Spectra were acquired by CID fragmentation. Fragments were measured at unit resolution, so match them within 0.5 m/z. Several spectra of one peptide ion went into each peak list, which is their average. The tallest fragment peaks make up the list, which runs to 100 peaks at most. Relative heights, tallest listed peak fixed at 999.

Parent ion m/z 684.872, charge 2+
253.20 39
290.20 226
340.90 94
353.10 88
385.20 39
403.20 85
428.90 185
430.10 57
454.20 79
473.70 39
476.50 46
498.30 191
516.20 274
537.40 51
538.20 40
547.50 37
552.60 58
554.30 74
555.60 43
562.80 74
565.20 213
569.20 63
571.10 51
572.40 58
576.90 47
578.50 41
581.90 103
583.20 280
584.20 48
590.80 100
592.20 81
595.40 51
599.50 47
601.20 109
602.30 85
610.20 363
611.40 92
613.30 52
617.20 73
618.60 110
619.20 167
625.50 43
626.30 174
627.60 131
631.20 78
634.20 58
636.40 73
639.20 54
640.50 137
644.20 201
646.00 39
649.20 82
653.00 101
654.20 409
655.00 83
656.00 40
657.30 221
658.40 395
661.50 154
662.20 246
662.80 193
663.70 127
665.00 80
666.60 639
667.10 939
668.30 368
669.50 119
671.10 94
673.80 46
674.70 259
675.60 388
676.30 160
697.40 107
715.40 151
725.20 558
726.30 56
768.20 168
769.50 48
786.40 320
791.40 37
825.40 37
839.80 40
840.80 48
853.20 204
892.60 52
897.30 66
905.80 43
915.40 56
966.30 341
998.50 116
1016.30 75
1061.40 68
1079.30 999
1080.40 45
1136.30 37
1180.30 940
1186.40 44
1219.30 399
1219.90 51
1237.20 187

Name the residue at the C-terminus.
L/I = leucine or isoleucine.

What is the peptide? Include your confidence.
- Q(pyro)IQTEAAQLLTGL: 99%

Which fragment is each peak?
y(3) 290.20
b(3) 353.10
y(4) 403.20
b(4) 454.20
y(5) 516.20
b(5)-H2O 565.20
b(5) 583.20
b(5) 13C 584.20
y(6)-H2O or a(6) 626.30
y(6) 644.20
b(6) 654.20
p-H2O++ 675.60
y(7) 715.40
b(7) 725.20
b(7) 13C 726.30
y(8) 786.40
b(8) 853.20
y(9)-H2O 897.30
y(9) 915.40
b(9) 966.30
y(10) 1016.30
b(10)-H2O 1061.40
b(10) 1079.30
b(10) 13C 1080.40
b(11) 1180.30

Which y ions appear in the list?
y3, y4, y5, y6, y7, y8, y9 and y10.

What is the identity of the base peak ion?
m/z 1079.30 represents b(10), namely the first 10 residues (QIQTEAAQLL), charge 1+.

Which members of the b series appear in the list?
b3, b4, b5, b6, b7, b8, b9, b10 and b11.

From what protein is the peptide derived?
Regulator of microtubule dynamics protein 1 (Rmdn1, Q4G069), residues 298 to 310.